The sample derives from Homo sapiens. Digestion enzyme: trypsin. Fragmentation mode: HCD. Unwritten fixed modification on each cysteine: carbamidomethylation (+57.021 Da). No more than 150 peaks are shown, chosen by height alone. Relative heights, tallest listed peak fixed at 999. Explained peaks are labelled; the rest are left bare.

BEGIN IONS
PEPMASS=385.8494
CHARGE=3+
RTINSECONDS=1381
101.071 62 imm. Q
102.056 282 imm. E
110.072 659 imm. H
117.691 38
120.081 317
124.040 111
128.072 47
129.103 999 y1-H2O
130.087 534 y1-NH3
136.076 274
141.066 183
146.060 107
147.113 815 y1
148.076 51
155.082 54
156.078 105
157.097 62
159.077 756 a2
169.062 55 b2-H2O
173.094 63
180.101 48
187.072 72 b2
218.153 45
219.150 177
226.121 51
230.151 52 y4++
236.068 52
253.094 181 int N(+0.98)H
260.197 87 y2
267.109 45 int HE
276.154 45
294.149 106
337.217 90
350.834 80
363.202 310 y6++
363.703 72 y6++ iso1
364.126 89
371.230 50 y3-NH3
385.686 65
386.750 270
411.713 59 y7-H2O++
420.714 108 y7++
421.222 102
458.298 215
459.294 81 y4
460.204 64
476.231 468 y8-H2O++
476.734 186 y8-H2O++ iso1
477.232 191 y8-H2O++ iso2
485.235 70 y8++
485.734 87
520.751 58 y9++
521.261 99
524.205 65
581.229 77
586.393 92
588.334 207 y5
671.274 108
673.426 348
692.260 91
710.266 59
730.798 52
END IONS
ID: DAEN(+0.98)HEAQLK
Estimated probability: 99%
Modifications: deamidation on N4; Precursor mass error: +5.2 ppm; Share of listed intensity explained: 62%; Cleavages seen: 8 of 9; Protein match: Nuclear migration protein nudC (NUDC, Q9Y266); Protein's organism: Homo sapiens; Observed mass: 1154.526 Da